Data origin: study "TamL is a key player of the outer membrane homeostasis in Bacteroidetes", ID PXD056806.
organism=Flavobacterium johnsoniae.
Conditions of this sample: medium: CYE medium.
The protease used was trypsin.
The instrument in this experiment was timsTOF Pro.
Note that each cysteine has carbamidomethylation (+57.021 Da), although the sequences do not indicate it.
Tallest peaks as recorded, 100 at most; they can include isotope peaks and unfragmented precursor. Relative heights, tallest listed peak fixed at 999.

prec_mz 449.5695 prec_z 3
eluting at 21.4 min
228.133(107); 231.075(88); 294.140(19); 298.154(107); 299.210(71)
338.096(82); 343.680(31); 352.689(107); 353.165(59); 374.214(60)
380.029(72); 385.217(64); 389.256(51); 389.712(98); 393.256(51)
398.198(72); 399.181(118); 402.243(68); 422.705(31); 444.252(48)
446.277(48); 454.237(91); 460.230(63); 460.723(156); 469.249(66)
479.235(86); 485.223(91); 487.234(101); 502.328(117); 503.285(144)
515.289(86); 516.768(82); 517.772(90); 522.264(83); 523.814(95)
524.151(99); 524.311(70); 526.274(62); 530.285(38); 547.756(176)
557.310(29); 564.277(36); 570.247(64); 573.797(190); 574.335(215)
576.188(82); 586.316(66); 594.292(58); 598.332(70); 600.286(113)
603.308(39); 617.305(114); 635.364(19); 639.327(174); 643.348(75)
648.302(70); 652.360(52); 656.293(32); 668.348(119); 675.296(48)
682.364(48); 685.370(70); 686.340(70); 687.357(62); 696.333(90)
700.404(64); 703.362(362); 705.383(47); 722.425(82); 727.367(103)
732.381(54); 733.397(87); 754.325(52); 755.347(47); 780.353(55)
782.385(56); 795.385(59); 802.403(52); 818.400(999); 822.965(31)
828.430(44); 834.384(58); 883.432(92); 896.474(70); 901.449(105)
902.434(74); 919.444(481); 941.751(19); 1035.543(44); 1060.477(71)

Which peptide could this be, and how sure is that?
1) ISNLTDEAEKAR	firm

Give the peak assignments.
y6-NH3^2 at 343.68; y8^2 at 460.23; y4 at 503.29; y9^2 at 516.77; y5-NH3 at 557.31; y10^2 at 573.80; y5 at 574.34; y11^2 at 617.31; y6-H2O at 685.37; y6-NH3 at 686.34; y6 at 703.36; b7-H2O at 755.35; y7 at 818.40; y8-H2O at 901.45; y8-NH3 at 902.43; y8 at 919.44

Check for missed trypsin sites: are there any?
The count is 1, after K10.